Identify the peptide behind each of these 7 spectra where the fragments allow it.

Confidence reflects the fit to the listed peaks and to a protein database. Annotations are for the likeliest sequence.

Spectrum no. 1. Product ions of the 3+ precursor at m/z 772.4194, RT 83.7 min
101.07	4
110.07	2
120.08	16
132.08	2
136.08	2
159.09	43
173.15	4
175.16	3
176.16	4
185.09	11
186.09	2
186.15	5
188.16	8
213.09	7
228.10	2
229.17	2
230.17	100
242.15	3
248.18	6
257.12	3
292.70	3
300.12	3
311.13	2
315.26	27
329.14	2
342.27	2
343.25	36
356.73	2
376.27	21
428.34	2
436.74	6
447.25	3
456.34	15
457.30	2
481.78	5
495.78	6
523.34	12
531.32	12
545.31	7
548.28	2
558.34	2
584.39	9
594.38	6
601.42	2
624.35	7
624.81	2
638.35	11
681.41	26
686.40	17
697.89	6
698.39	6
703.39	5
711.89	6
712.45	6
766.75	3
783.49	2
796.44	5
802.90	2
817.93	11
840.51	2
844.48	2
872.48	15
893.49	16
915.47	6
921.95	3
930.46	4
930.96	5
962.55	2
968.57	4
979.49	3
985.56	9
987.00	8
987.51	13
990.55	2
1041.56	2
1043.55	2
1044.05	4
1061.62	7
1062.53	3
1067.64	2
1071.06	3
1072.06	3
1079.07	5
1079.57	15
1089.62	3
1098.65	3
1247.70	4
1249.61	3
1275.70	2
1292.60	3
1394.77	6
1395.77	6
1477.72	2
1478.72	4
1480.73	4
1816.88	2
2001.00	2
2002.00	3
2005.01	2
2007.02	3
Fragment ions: nothing assigned
Proposed peptides: unidentified

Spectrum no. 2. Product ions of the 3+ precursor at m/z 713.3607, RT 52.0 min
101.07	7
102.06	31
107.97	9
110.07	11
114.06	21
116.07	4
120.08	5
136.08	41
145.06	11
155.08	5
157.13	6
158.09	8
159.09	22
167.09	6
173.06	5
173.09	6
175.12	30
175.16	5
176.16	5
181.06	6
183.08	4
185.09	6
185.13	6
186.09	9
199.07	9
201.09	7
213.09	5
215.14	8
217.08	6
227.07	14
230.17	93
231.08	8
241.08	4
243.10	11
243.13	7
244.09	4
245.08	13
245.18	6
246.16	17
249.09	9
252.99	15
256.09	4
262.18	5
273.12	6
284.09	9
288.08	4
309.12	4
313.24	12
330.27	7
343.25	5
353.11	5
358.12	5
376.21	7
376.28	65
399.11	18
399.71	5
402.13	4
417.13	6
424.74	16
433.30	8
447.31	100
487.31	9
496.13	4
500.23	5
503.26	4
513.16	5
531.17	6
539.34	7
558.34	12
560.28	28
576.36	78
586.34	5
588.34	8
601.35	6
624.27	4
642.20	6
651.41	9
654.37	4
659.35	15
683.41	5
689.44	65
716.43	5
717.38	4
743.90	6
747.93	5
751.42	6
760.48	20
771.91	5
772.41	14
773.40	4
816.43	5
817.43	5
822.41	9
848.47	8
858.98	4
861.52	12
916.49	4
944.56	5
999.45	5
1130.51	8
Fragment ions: 376.28 y1 +K[+229.1629], 539.34 y2 +Y, 654.37 y3 +D, 751.42 y4 +P, 376.21 y4^2+, 848.47 y5 +P, 424.74 y5^2+, 586.34 b3 +[+229.1629]-EVQ, 816.43 b5 +TE, 558.34 a3, 101.07 Imm-Q, 102.06 Imm-E, 136.08 Imm-Y, 230.17 intact tag, 817.43 b5 M+1
Proposed peptides:
  [+229.1629]-EVQTEAADSEPPDYK[+229.1629] via the M+1 peak 0.80

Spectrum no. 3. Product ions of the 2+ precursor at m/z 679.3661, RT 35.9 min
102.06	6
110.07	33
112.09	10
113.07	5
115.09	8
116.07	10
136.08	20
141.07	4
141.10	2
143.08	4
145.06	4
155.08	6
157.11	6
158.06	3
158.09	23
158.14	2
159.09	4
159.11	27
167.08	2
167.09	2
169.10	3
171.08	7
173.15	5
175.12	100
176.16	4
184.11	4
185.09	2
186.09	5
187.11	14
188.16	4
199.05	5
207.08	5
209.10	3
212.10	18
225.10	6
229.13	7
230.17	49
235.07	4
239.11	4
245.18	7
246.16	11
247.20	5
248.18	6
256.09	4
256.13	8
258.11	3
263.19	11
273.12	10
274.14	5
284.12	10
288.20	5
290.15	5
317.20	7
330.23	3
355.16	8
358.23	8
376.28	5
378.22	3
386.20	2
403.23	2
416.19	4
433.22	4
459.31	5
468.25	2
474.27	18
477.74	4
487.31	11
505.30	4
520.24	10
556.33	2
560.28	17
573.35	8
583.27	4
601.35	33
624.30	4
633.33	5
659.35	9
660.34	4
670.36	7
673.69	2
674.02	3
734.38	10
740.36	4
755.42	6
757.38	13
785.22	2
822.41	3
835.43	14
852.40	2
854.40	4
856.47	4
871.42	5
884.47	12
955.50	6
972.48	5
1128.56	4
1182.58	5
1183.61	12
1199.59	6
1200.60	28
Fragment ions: 175.12 y1 +R, 290.15 y2 +D, 403.23 y3 +L, 474.27 y4 +A, 757.38 y7 +PGE, 871.42 y8 +N, 317.20 b1 +[+229.1629]-S, 487.31 b2 +K[+42.0106], 601.35 b3 +N, 755.42 b5 +PG, 378.22 b5^2+, 884.47 b6 +E, 955.50 b7 +A, 1183.61 b9 +LD, 157.11 y1-18, 158.09 y1-17, 273.12 y2-17, 386.20 y3-17, 740.36 y7-17, 854.40 y8-17, 459.31 a2, 573.35 a3, 856.47 a6, 670.36 parent-18^2+, 258.11 int(GEA), 284.12 int(PGE), 355.16 int(PGEA), 468.25 int(PGEAL), 583.27 int(PGEALD), 102.06 Imm-E, 112.09 Imm-R-17, 230.17 intact tag
Proposed peptides:
  [+229.1629]-SK[+42.0106]NPGEALDR 0.90

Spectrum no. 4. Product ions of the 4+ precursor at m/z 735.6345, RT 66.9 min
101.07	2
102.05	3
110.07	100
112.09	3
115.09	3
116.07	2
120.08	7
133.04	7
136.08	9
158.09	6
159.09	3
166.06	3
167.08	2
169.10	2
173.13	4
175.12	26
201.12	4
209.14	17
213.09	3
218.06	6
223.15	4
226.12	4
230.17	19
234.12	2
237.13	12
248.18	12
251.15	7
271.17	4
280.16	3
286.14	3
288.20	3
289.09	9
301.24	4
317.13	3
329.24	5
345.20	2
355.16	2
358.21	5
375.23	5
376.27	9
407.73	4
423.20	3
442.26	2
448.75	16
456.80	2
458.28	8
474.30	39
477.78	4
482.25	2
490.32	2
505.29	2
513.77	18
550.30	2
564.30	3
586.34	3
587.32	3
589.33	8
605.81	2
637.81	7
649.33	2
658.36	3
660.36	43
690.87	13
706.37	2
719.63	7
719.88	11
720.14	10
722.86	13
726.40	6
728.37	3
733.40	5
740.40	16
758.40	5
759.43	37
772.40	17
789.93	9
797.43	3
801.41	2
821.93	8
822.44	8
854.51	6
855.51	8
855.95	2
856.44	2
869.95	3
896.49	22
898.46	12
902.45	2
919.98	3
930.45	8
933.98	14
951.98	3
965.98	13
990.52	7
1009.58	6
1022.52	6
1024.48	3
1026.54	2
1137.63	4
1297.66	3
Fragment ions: 175.12 y1 +R, 288.20 y2 +L, 375.23 y3 +S, 474.30 y4 +V, 589.33 y5 +D, 660.36 y6 +A, 759.43 y7 +V, 896.49 y8 +H, 448.75 y8^2+, 505.29 y9^2+ +L, 1137.63 y11 +GA, 1297.66 y12 +C[+57.0215], 649.33 y12^2+, 329.24 b1 +[+229.1629]-V, 458.28 b2 +Q[+0.9840], 658.36 b4 +AE, 407.73 b5^2+ +R, 1026.54 b7 +PD, 513.77 b7^2+, 564.30 b8^2+ +T, 637.81 b9^2+ +M[+15.9949], 722.86 b11^2+ +LG, 772.40 b12^2+ +V, 821.93 b13^2+ +V, 930.45 b15^2+ +C[+57.0215]G, 965.98 b16^2+ +A, 1022.52 b17^2+ +L, 158.09 y1-17, 271.17 y2-17, 358.21 y3-17, 898.46 y17-17^2+, 797.43 b5-17, 301.24 a1, 719.63 parent-64^4+, 173.13 int(SL-28), 201.12 int(SL), 209.14 int(HV-28), 213.09 int(PD), 218.06 int(C[+57.0215]G), 223.15 int(LH-28), 237.13 int(HV), 251.15 int(LH), 286.14 int(VAD), 289.09 int(C[+57.0215]GA), 317.13 int(VC[+57.0215]G), 423.20 int(HVAD), 102.05 Imm-E, 110.07 Imm-H, 112.09 Imm-R-17, 133.04 Imm-C(cam), 230.17 intact tag, 719.88 parent-64^4+ M+1, 720.14 parent-64^4+ M+2, 822.44 b13^2+ M+1
Proposed peptides:
  [+229.1629]-VQ[+0.9840]AERPDTM[+15.9949]LGVVC[+57.0215]GALHVADVSLR 0.99

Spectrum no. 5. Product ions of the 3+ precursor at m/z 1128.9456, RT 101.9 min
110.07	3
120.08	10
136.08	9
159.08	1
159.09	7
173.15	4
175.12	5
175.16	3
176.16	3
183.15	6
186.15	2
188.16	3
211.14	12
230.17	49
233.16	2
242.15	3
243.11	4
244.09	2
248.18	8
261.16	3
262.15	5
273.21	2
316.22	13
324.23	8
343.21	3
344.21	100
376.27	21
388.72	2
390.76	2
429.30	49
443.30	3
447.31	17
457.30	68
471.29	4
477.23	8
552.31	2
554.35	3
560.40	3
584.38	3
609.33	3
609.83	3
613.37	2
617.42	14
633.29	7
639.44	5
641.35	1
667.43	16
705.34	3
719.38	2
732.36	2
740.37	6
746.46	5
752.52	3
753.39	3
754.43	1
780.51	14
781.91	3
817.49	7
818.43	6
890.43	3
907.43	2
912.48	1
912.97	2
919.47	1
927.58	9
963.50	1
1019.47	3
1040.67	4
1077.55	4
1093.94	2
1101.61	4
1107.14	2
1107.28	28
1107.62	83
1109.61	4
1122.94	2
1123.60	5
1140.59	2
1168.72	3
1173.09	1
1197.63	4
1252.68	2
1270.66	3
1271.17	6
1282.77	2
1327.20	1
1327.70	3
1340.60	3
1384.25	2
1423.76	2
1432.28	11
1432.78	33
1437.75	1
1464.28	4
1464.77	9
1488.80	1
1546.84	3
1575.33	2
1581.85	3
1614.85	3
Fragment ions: 376.27 y1 +K[+229.1629], 447.31 y2 +A, 560.40 y3 +I, 617.42 y4 +G, 746.46 y5 +E, 817.49 y6 +A, 1109.61 y8 +YE, 1437.75 y11 +GRD, 719.38 y11^2+, 1464.28 y24^2+, 344.21 b1 +[+229.1629]-N, 457.30 b2 +I, 554.35 b3 +P, 667.43 b4 +L, 780.51 b5 +L, 927.58 b6 +F, 1040.67 b7 +L, 1168.72 b8 +Q, 1282.77 b9 +N, 1432.28 y24-64^2+, 316.22 a1, 429.30 a2, 639.44 a4, 752.52 a5, 1107.28 parent-64^3+, 1122.94 parent-17^3+, 159.08 int(TG), 183.15 int(IP-28), 211.14 int(IP), 233.16 int(LF-28), 242.15 int(LQ), 243.11 int(QN), 261.16 int(LF), 324.23 int(IPL), 471.29 int(PLLF), 584.38 int(PLLFL), 120.08 Imm-F, 136.08 Imm-Y, 230.17 intact tag, 1107.62 parent-64^3+ M+1, 1432.78 y24-64^2+ M+1, 1464.77 y24^2+ M+1
Proposed peptides:
  [+229.1629]-NIPLLFLQNITGFM[+15.9949]VGRDYEAEGIAK[+229.1629] via the M+1 peak 0.95

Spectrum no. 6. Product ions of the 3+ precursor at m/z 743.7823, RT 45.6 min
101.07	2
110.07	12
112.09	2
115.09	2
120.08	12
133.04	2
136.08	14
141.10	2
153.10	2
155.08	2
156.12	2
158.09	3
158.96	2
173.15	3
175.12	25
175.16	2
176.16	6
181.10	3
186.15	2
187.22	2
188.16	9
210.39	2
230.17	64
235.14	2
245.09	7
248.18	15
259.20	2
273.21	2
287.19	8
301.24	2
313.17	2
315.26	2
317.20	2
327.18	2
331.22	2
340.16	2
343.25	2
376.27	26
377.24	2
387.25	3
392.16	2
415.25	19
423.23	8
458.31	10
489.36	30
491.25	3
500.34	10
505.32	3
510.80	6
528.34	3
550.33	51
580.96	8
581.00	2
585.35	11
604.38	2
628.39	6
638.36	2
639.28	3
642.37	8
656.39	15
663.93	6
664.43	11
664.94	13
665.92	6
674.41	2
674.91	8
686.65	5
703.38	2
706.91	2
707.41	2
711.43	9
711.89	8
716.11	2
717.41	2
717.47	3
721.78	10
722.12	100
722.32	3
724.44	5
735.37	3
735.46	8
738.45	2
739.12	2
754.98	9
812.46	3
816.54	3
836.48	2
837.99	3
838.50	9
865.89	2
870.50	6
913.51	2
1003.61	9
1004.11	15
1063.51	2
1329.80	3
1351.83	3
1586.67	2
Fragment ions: 376.27 y1 +K[+229.1629], 489.36 y2 +I, 604.38 y3 +D, 717.47 y4 +I, 816.54 y5 +V, 664.43 y8^2+ +PGK[+229.1629], 287.19 b1 +[+229.1629]-G, 415.25 b2 +Q, 528.34 b3 +I, 585.35 b4 +G, 656.39 b5 +A, 836.48 b7-64, 259.20 a1, 387.25 a2, 500.34 a3, 628.39 a5, 721.78 parent-64^3+, 101.07 Imm-Q, 230.17 intact tag, 664.94 y8^2+ M+1, 722.12 parent-64^3+ M+1
Proposed peptides:
  [+229.1629]-GQIGAPM[+15.9949]PGK[+229.1629]VIDIK[+229.1629] via the M+2 peak 0.95

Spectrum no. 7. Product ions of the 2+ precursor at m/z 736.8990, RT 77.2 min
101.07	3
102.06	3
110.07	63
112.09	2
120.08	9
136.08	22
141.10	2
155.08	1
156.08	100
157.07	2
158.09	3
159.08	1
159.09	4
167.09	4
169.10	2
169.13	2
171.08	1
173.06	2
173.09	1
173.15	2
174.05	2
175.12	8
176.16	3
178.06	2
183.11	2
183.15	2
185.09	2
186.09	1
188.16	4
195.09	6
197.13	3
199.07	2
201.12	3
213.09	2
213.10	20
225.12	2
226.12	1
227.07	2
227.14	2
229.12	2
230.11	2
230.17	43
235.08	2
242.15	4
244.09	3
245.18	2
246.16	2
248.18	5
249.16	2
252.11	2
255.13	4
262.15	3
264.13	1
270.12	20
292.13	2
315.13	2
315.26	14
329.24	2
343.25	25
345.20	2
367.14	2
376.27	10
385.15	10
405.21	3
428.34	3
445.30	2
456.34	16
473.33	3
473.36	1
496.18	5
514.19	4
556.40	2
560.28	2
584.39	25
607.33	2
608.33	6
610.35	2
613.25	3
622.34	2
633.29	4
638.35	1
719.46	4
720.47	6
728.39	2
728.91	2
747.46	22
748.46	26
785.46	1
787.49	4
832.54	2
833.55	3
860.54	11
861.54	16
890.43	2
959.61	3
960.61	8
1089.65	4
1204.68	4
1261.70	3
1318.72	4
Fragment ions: 156.08 y1 +H, 213.10 y2 +G, 270.12 y3 +G, 385.15 y4 +D, 514.19 y5 +E, 613.25 y6 +V, 343.25 b1 +[+229.1629]-L, 456.34 b2 +I, 584.39 b3 +Q, 747.46 b4 +Y, 860.54 b5 +I, 959.61 b6 +V, 195.09 y2-18, 252.11 y3-18, 367.14 y4-18, 496.18 y5-18, 315.26 a1, 428.34 a2, 556.40 a3, 719.46 a4, 832.54 a5, 173.06 int(DG), 201.12 int(VE-28), 229.12 int(VE), 242.15 int(IQ), 264.13 int(QY-28), 292.13 int(QY), 405.21 int(IQY), 101.07 Imm-Q, 102.06 Imm-E, 110.07 Imm-H, 136.08 Imm-Y, 230.17 intact tag
Proposed peptides:
  [+229.1629]-LIQYIVEDGGH 0.99

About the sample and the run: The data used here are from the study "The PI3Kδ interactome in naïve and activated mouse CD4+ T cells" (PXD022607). The sample was sourced from Mus musculus. Sample details: material: CD4+ T cell blasts; extract: streptavidin affinity purification; mixed: p110δ-AviTag vs control pull-down, unstimulated vs TCR-stimulated. The proteins underwent trypsin digestion. MS/MS on Q Exactive Plus, fragmentation by HCD.